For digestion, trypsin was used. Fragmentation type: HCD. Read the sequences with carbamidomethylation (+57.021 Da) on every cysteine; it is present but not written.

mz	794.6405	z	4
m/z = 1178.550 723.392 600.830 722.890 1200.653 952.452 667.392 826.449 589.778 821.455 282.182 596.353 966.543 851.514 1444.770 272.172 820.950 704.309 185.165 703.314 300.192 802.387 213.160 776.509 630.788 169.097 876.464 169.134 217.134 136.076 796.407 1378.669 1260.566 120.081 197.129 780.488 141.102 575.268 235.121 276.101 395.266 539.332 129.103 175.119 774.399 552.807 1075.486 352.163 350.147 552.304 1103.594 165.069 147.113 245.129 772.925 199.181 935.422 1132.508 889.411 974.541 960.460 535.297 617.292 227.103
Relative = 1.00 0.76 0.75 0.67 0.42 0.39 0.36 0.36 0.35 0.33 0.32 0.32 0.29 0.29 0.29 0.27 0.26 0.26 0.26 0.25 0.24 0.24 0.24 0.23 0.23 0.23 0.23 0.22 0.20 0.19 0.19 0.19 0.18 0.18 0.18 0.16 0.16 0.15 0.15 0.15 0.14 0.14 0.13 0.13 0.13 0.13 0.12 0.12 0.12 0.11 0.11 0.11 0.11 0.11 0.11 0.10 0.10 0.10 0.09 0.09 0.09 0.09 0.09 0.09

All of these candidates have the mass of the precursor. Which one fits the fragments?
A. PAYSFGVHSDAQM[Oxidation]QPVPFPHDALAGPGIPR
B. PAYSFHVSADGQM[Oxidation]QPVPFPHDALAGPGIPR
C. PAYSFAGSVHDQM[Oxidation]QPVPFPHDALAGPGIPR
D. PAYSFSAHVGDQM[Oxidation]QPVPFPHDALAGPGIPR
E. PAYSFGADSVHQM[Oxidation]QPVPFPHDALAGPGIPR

Choice B, PAYSFHVSADGQM[Oxidation]QPVPFPHDALAGPGIPR.

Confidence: 99%
Assigned peaks: y_1 (175.119) | y_2 (272.172) | y_5 (539.332) | y_6 (596.353) | y_7 (667.392) | y_9 (851.514) | y_10 (966.543) | y_11 (1103.594) | y_11^2 (552.304) | y_12 (1200.653) | y_12^2 (600.830) | y_14 (1444.770) | y_14^2 (722.890) | y_16^2 (820.950) | b_2 (169.097) | b_6^2 (352.163) | b_7 (802.387) | b_9 (960.460) | b_10 (1075.486) | b_11 (1132.508) | b_12 (1260.566) | b_12^2 (630.788) | b_13^2 (704.309) | y_17-NH3^2 (876.464) | a_2 (141.102) | a_7 (774.399) | PV-CO internal (169.134) | PV internal (197.129) | PF-CO internal (217.134) | PH internal (235.121) | PF internal (245.129) | QM[Oxidation] internal (276.101) | PHD internal (350.147) | imm. F (120.081) | imm. Y (136.076) | y_11^2 13C (552.807) | y_14^2 13C (723.392) | y_16^2 13C (821.455)